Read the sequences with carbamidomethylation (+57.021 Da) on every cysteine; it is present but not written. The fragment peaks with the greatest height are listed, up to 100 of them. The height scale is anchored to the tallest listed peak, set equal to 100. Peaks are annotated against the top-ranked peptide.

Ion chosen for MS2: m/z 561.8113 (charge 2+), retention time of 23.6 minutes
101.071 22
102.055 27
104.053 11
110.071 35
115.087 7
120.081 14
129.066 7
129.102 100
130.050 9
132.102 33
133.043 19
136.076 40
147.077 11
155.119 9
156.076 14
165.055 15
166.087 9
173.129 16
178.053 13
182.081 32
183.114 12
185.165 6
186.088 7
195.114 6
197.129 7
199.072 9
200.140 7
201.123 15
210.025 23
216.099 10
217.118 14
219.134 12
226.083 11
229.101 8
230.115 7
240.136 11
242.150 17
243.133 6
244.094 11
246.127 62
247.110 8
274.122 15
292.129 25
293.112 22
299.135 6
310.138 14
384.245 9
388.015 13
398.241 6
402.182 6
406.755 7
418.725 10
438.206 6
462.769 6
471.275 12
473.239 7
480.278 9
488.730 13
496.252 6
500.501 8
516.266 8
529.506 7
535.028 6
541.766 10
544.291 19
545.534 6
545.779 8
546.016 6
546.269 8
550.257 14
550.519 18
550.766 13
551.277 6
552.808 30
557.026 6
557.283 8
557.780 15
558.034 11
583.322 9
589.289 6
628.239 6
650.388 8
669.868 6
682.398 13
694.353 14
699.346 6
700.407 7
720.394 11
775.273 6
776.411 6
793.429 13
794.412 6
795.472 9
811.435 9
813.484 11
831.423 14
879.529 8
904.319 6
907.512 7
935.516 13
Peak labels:
mz,ion
182.081,y1 +Y
310.138,y2 +Q
650.388,y5 +KVI
879.529,y7 +TK
244.094,b2 +EN
473.239,b4 +TK
700.407,b6 +KV
813.484,b7 +I
471.275,b8^2 +Q
292.129,y2-18
293.112,y2-17
226.083,b2-18
583.322,b5-18
682.398,b6-18
795.472,b7-18
398.241,b7-18^2
462.769,b8-17^2
102.055,a1
216.099,a2
552.808,prec-18^2
101.071,immonium Q
136.076,immonium Y
Candidate peptides:
- ENTKKVIQY [very strong]
PTMs: none | Formula: C50H83N13O16 | Bonds covered: 5 of 8 | Observed mass: 1121.608 Da

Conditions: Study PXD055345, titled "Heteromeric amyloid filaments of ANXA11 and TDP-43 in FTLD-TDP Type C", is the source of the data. Taxonomy: Homo sapiens. Conditions of this sample: material: prefrontal cortex, sarkosyl-insoluble filament extract; clinical group: FTLD-TDP type C; extract: sarkosyl-insoluble, chymotrypsin digest; fraction: 1. Proteolytic enzyme: chymotrypsin. Tandem mass spectra were obtained on Q Exactive Plus by means of HCD fragmentation.